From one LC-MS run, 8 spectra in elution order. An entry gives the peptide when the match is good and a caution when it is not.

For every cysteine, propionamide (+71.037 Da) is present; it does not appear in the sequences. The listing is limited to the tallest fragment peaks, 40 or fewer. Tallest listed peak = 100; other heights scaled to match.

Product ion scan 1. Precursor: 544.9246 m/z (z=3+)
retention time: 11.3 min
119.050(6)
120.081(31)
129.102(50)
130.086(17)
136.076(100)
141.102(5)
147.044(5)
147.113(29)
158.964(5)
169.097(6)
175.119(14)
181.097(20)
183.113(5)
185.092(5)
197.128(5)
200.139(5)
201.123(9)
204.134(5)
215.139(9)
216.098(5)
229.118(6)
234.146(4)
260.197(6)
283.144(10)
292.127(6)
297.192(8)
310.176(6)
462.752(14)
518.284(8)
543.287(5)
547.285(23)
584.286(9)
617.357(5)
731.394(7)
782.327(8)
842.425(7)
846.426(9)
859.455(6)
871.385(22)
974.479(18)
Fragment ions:
136.076	Imm-Y
129.102	y1-H2O
120.081	Imm-F
147.113	y1
871.385	y7
130.086	y1-NH3
584.286	y10²⁺
297.192	int PAK
292.127	b2
169.097	int PA
310.176	y2
185.092	int SP
141.102	int PA-CO
200.139	int AK
216.098	int QS
Candidate: YQSSPAKPDS(+27.99)SFYK (prob. 0.20); YQSSPAKPDSS(+27.99)FYK (prob. 0.20); anything else (prob. 0.60)
Neutral mass: 1631.752 Da

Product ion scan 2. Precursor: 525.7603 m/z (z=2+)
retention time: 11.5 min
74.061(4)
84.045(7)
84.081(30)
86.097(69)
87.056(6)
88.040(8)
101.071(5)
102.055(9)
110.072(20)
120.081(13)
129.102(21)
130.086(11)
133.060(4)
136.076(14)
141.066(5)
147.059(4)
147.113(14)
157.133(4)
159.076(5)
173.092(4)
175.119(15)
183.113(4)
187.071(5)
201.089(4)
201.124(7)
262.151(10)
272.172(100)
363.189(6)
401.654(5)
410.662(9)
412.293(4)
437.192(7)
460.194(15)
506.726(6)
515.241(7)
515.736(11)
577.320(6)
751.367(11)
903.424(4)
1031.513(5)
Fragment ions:
86.097	Imm-L/I
84.081	Imm-K-NH3
129.102	y1-H2O
147.113	y1
751.367	y6
130.086	y1-NH3
102.055	Imm-E
88.040	Imm-D
84.045	Imm-E-H2O
577.320	y5
363.189	y3
159.076	a2
187.071	b2
74.061	Imm-T
Candidate: ADICTLSEK (prob. 0.90)
Chemical formula: C43H75N11O17S; Share of listed intensity explained: 41%; Neutral mass: 1049.506 Da

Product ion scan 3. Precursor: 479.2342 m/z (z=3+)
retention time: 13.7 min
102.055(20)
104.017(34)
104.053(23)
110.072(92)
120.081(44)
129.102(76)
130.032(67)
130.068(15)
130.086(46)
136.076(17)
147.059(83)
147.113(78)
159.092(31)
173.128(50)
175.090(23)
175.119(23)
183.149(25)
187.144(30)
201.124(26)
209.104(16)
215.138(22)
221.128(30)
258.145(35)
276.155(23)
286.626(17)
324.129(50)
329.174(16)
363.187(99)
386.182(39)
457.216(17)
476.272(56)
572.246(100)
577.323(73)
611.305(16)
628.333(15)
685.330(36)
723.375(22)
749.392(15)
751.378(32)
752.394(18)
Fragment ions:
572.246	b5
363.187	y3
110.072	Imm-H
147.113	y1
129.102	y1-H2O
577.323	y5
476.272	y4
324.129	int HAD
173.128	int LS-CO
130.086	y1-NH3
120.081	Imm-F
386.182	b3
685.330	b6
258.145	y2-H2O
221.128	a2
187.144	int TL-CO
201.124	int LS
276.155	y2
215.138	int TL
102.055	Imm-E
457.216	b4
286.626	b5²⁺
209.104	int HA
130.068	y2-NH3²⁺
Candidate: TFHADICTLSEK (prob. 0.99)
Chemical formula: C62H98N16O21S; Share of listed intensity explained: 70%; Neutral mass: 1434.681 Da

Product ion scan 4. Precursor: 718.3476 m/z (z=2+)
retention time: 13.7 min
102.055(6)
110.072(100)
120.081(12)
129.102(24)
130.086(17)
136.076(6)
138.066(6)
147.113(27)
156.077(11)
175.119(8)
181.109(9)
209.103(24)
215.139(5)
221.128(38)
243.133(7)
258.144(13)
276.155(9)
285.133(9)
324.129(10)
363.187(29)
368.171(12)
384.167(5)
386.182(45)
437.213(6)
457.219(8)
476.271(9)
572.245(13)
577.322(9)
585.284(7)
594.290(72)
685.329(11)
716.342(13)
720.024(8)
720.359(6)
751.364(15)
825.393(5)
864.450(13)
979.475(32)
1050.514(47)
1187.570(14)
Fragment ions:
110.072	Imm-H
594.290	y10²⁺
1050.514	y9
386.182	b3
221.128	a2
979.475	y8
363.187	y3
147.113	y1
209.103	int HA
129.102	y1-H2O
130.086	y1-NH3
751.364	y6
1187.570	y10
864.450	y7
572.245	b5
258.144	y2-H2O
368.171	b3-H2O
120.081	Imm-F
685.329	b6
324.129	int HAD
476.271	y4
276.155	y2
577.322	y5
181.109	int HA-CO
285.133	int FH
457.219	b4
585.284	y10-H2O²⁺
437.213	int HADI
102.055	Imm-E
215.139	int TL
Candidate: TFHADICTLSEK (prob. 0.99)
Chemical formula: C62H98N16O21S; Share of listed intensity explained: 90%; Neutral mass: 1434.681 Da

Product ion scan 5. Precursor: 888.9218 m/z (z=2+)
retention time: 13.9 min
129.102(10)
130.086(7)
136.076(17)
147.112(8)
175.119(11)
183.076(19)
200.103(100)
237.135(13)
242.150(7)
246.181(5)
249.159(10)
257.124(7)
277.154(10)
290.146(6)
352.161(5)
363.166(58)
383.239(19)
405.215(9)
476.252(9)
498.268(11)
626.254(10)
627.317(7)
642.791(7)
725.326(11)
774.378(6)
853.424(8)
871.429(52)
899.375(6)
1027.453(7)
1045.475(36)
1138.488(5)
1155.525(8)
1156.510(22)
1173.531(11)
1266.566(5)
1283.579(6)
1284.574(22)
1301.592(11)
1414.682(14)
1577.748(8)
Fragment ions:
200.103	b2
363.166	b3
871.429	y7
1045.475	y8
1156.510	y9-NH3
1284.574	y10-NH3
183.076	b2-NH3
383.239	y3
136.076	Imm-Y
1414.682	y11
237.135	int HV
1173.531	y9
1301.592	y10
725.326	int PFEDHV
498.268	y4
129.102	y1-H2O
277.154	int YL
626.254	int PFEDH
249.159	int YL-CO
476.252	b4
405.215	int QYL
147.112	y1
853.424	y7-H2O
1577.748	y12
1155.525	y9-H2O
130.086	y1-NH3
242.150	int LQ
257.124	int QQ
642.791	y10-NH3²⁺
774.378	y6
1283.579	y10-H2O
246.181	y2
352.161	int DHV
Candidate: AQYLQQCPFEDHVK (prob. 0.99)
Chemical formula: C79H117N21O24S; Share of listed intensity explained: 92%; Neutral mass: 1775.829 Da

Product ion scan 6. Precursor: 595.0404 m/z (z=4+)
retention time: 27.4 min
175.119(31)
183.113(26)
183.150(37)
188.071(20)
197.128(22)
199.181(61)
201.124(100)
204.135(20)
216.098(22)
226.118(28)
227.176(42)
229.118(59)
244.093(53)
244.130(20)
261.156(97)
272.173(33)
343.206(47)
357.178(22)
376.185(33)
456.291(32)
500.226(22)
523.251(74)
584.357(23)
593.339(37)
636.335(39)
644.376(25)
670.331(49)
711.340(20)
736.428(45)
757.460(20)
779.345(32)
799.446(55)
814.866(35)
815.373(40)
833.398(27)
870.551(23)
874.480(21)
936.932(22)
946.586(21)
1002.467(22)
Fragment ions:
201.124	a2
261.156	y2
523.251	y4
229.118	b2
815.373	b14²⁺ isotope
636.335	y5
814.866	b14²⁺
376.185	y3
779.345	b13²⁺
357.178	b3
1002.467	y17-NH3²⁺
244.130	y2-NH3
Candidate: IDQLEGDHQLIQEALIFDNK, carrying a calcium ion in place of two protons (+37.947 Da) at an undetermined site (prob. 0.40); anything else (prob. 0.60)
Neutral mass: 2376.132 Da

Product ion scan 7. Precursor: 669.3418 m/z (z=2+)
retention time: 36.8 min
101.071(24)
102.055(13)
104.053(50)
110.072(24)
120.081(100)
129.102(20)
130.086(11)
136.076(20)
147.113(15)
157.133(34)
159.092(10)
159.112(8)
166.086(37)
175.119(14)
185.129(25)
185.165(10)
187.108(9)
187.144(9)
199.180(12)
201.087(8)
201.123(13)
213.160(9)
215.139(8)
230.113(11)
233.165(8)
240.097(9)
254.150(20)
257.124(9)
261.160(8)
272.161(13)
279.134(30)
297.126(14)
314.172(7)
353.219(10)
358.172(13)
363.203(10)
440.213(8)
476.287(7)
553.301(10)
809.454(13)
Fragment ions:
120.081	Imm-F
104.053	Imm-M
166.086	y1
157.133	a2
185.129	b2
101.071	Imm-Q
254.150	b3-H2O
297.126	y2
272.161	b3
358.172	int TQQ
201.123	int LS
102.055	Imm-E
230.113	int TQ
553.301	b6-H2O
353.219	b4-H2O
187.144	int LT-CO
187.108	int SV
257.124	int QQ
201.087	int AE
159.112	int SV-CO
215.139	int LT
314.172	int AEL
Candidate: ALSVAELTQQMF (prob. 0.65); anything else (prob. 0.35)
Neutral mass: 1336.669 Da

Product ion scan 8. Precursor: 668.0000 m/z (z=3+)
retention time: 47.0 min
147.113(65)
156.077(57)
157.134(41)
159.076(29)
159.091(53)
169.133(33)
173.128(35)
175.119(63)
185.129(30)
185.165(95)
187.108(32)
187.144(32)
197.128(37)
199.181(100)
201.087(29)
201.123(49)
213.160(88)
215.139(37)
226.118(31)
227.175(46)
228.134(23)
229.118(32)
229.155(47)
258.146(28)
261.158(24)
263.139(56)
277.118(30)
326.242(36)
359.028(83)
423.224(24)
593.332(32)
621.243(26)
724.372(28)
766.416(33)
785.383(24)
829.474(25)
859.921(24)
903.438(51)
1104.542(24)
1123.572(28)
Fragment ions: no assignments
Candidate: unidentified
Neutral mass: 2000.978 Da

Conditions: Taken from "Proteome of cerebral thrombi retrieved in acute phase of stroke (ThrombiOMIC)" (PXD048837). The sample under study is from Homo sapiens. Proteomic profiling of cerebral thrombi retrieved by mechanical thrombectomy from acute ischemic stroke patients with large vessel occlusion, aimed at finding biomarkers of clinical outcome and understanding stroke physiopathology. Thrombus lysates were separated into gel portions (130-40 kDa and 40-15 kDa) and analysed by label-free LC-MS/MS; these runs are the 130-40 kDa portion of six thrombi. Experimental condition: material: cerebral thrombus; clinical group: acute ischemic stroke with large vessel occlusion; treatment: mechanical thrombectomy; extract: gel portion 130-40 kDa, in-gel tryptic digest. Proteolysis was carried out with trypsin. The fragmentation method was HCD, and the measurements were made on Q Exactive.